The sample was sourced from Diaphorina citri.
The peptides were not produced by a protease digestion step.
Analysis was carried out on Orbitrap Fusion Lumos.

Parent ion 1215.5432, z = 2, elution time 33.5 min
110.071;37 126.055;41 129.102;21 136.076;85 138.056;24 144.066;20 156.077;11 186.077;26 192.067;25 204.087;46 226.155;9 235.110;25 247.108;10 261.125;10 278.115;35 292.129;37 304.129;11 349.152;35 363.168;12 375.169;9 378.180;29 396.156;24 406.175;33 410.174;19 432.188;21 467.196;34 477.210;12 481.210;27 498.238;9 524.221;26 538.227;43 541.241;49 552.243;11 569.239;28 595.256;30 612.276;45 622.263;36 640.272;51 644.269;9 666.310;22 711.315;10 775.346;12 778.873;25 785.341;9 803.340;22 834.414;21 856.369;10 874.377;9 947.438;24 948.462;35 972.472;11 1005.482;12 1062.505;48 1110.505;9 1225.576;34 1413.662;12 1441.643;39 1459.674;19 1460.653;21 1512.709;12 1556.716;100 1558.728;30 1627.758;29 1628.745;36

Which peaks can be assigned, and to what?
948.462 -> y8; 1005.482 -> y9 +G; 1062.505 -> y10 +G; 1225.576 -> y11 +Y; 1459.674 -> y13 +YA; 1556.716 -> y14 +P; 778.873 -> y14²⁺; 1627.758 -> y15 +A; 278.115 -> b3 +GGY; 349.152 -> b4 +A; 406.175 -> b5 +G; 569.239 -> b6 +Y; 640.272 -> b7 +A; 803.340 -> b8 +Y; 874.377 -> b9 +A; 1441.643 -> y13-H2O; 622.263 -> b7-H2O; 856.369 -> b9-H2O; 378.180 -> a5; 541.241 -> a6; 612.276 -> a7; 775.346 -> a8; 226.155 -> internal PK; 235.110 -> internal YA; 261.125 -> internal PY; 292.129 -> internal GYA; 363.168 -> internal AGYA; 375.169 -> internal YGGP; 110.071 -> H immonium; 136.076 -> Y immonium

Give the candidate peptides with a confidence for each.
1. GGYAGYAYAPYAYGGPKYYGSHP: 99%

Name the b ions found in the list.
b3, b4, b5, b6, b7, b8 and b9.

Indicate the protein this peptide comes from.
Cuticle protein 12.5-like (LOC103520723, A0A3Q0JK44), residues 137 to 159.

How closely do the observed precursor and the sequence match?
Compared with the calculated m/z (1215.5449), the error amounts to -1.4 ppm.

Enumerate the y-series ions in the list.
y8, y9, y10, y11, y13, y14 and y15.